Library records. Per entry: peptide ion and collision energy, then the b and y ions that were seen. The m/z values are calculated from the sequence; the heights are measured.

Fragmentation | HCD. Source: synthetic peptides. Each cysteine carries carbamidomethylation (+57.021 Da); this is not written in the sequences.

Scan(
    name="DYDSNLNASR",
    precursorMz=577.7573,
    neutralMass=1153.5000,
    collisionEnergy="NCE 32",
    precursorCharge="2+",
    peak_list=[(175.1190, 9, "y1"), (262.1510, 10, "y2"), (279.0975, 27, "b2"), (333.1881, 12, "y3"), (394.1245, 14, "b3"), (447.2310, 37, "y4"), (481.1565, 3, "b4"), (560.3151, 30, "y5"), (674.3580, 25, "y6"), (708.2835, 2, "b6"), (761.3900, 60, "y7"), (876.4170, 100, "y8")]
)

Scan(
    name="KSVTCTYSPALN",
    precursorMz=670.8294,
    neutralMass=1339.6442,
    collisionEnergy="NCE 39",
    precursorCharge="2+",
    peak_list=[(133.0608, 100, "y1"), (216.1343, 4, "b2"), (246.1448, 43, "y2"), (315.2027, 5, "b3"), (317.1819, 3, "y3"), (339.1680, 2, "b6^2"), (414.2347, 16, "y4"), (416.2504, 5, "b4"), (464.2157, 6, "b8^2"), (501.2667, 3, "y5"), (512.7421, 5, "b9^2"), (576.2810, 9, "b5"), (677.3287, 13, "b6"), (840.3920, 12, "b7"), (927.4241, 33, "b8"), (1024.4768, 1, "b9"), (1095.5139, 17, "b10")]
)

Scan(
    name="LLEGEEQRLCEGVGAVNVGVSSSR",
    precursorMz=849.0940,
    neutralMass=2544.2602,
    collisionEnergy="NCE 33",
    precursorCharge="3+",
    peak_list=[(175.1190, 25, "y1"), (227.1754, 55, "b2"), (349.1830, 12, "y3"), (356.2180, 11, "b3"), (436.2150, 24, "y4"), (535.2834, 16, "y5"), (592.3049, 100, "y6"), (691.3734, 33, "y7"), (707.8352, 13, "b12^2"), (805.4163, 81, "y8"), (873.9494, 4, "y17^2"), (904.4847, 38, "y9"), (937.9787, 14, "y18^2"), (955.4843, 16, "b8"), (975.5218, 19, "y10"), (977.4886, 4, "b18^2"), (1002.5000, 22, "y19^2"), (1032.5432, 84, "y11"), (1068.5684, 9, "b9"), (1095.5320, 54, "y21^2"), (1160.0533, 80, "y22^2"), (1216.5953, 12, "y23^2"), (1228.5990, 7, "b10"), (1317.6757, 9, "y14"), (1357.6416, 9, "b11"), (1414.6631, 15, "b12"), (1477.7064, 5, "y15"), (1513.7316, 6, "b13")]
)

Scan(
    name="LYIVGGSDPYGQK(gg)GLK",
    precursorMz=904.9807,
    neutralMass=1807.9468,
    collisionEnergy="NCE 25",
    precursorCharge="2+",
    peak_list=[(147.1128, 4, "y1"), (277.1547, 65, "b2"), (317.2183, 9, "y3"), (390.2387, 63, "b3"), (489.3072, 20, "b4"), (546.3286, 7, "b5"), (559.3562, 8, "y4"), (603.3501, 4, "b6"), (632.3200, 3, "y11^2"), (660.8307, 20, "y12^2"), (690.3821, 4, "b7"), (710.3650, 42, "y13^2"), (744.4363, 12, "y6"), (766.9070, 39, "y14^2"), (805.4091, 16, "b8"), (848.4387, 12, "y15^2"), (1004.5524, 82, "y8"), (1065.5251, 3, "b10"), (1119.5793, 16, "y9"), (1206.6113, 14, "y10"), (1263.6328, 28, "y11"), (1320.6543, 100, "y12"), (1419.7227, 39, "y13"), (1492.7430, 4, "b13"), (1532.8068, 9, "y14")]
)

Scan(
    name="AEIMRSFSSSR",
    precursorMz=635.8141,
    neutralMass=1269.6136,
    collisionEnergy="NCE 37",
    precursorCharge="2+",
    peak_list=[(175.1190, 100, "y1"), (201.0870, 32, "b2"), (262.1510, 2, "y2"), (314.1711, 8, "b3"), (349.1830, 1, "y3"), (413.7119, 2, "y7^2"), (436.2150, 5, "y4"), (445.2115, 1, "b4"), (479.2322, 3, "y8^2"), (505.2422, 6, "b9^2"), (535.7742, 21, "y9^2"), (583.2834, 6, "y5"), (600.2955, 1, "y10^2"), (601.3126, 3, "b5"), (670.3155, 21, "y6"), (688.3447, 3, "b6"), (835.4131, 3, "b7"), (922.4451, 4, "b8"), (1009.4772, 3, "b9"), (1096.5092, 3, "b10")]
)

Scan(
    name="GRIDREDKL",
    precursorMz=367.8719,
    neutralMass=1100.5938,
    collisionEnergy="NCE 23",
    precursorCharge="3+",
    peak_list=[(132.1019, 17, "y1"), (260.1969, 4, "y2"), (299.6746, 4, "b5^2"), (330.6874, 7, "y5^2"), (364.1959, 7, "b6^2"), (421.7094, 83, "b7^2"), (442.2408, 9, "b4"), (444.7429, 4, "y7^2"), (485.7569, 100, "b8^2")]
)

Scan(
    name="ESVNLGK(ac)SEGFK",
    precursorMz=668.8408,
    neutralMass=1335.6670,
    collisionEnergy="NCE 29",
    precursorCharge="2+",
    peak_list=[(147.1128, 11, "y1"), (217.0819, 9, "b2"), (294.1812, 5, "y2"), (316.1503, 2, "b3"), (351.2027, 12, "y3"), (430.1932, 6, "b4"), (454.2478, 2, "y8^2"), (480.2453, 7, "y4"), (543.2773, 3, "b5"), (560.8035, 2, "y10^2"), (567.2773, 28, "y5"), (737.3828, 11, "y6"), (794.4043, 100, "y7"), (907.4883, 30, "y8"), (1021.5313, 45, "y9"), (1120.5997, 6, "y10"), (1207.6317, 3, "y11")]
)